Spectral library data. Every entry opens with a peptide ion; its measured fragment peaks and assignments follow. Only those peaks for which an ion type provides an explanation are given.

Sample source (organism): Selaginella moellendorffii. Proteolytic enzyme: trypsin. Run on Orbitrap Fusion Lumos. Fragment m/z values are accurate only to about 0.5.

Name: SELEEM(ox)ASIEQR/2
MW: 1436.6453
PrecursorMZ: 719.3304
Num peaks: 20
432.3 28 y3
545.4 22 y4
611.7 56 y10^2
632.5 37 y5
633.6 9 y5 isotope
703.6 30 y6
704.7 16 y6 isotope
710.3 100 p-H2O^2
806.5 16 b7
850.6 15 y7
893.6 17 b8
894.7 9 b8 isotope
979.7 24 y8
980.6 9 y8 isotope
988.6 30 b9-H2O
989.7 23 b9-H2O isotope
1006.6 14 b9
1108.8 21 y9
1135.7 8 b10
1263.8 10 b11
Chance of being right: 0.99

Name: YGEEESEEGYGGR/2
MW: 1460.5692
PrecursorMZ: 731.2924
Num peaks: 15
509.5 58 y5
608.4 28 b5
638.4 49 y6
639.4 20 y6 isotope
722.3 83 p-H2O^2
767.5 40 y7
768.6 20 y7 isotope
824.5 23 b7
854.6 100 y8
855.7 50 y8 isotope
953.6 23 b8
983.6 72 y9
984.6 27 y9 isotope
1112.7 43 y10
1113.7 21 y10 isotope
Chance of being right: 0.99

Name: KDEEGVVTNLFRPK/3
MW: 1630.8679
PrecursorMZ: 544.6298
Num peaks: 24
274.3 6 y4^2
400.4 4 y3
421.1 14 b8-H2O^2 or y11^3
438.5 17 y7^2
488.0 7 y8^2
539.0 13 p-H2O^3
566.1 4 y10^2
630.5 8 y11^2
641.4 8 b6-NH3
658.4 16 b6
659.4 6 b6 isotope
660.6 13 y5
661.6 5 y5 isotope
695.2 33 y12^2 or b12^2
740.5 5 b7-NH3
752.7 100 y13^2
757.5 23 b7
758.5 8 b7 isotope
774.6 12 y6
775.7 7 y6 isotope
875.7 12 y7
876.8 6 y7 isotope
972.6 7 b9
973.6 5 b9 isotope
Chance of being right: 0.99

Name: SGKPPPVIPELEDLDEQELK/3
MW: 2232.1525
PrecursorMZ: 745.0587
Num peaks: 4
729.7 100 y12^2
736.7 43 b14^2
923.2 16 b17^2
1044.1 11 b19^2
Chance of being right: 0.99